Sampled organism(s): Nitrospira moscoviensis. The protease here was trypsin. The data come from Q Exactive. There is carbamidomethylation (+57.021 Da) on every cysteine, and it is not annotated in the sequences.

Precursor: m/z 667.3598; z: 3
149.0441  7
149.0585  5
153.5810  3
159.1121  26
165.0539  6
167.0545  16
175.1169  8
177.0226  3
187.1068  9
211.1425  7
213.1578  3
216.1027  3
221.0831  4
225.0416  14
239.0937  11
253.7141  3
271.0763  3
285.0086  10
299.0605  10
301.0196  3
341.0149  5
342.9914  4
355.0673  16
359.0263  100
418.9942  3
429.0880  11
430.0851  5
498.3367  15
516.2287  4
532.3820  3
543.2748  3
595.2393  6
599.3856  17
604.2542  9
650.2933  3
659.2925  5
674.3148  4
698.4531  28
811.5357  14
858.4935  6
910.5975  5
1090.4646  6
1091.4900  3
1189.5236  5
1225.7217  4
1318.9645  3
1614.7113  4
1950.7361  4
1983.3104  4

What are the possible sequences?
SVEEAMKADEVIVTPLIR, 99%

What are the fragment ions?
175.1169 is y(1); 498.3367 is y(4); 599.3856 is y(5); 698.4531 is y(6); 811.5357 is y(7); 910.5975 is y(8); 1225.7217 is y(11); 187.1068 is b(2); 516.2287 is b(5); 1090.4646 is b(10); 1189.5236 is b(11); 159.1121 is a(2)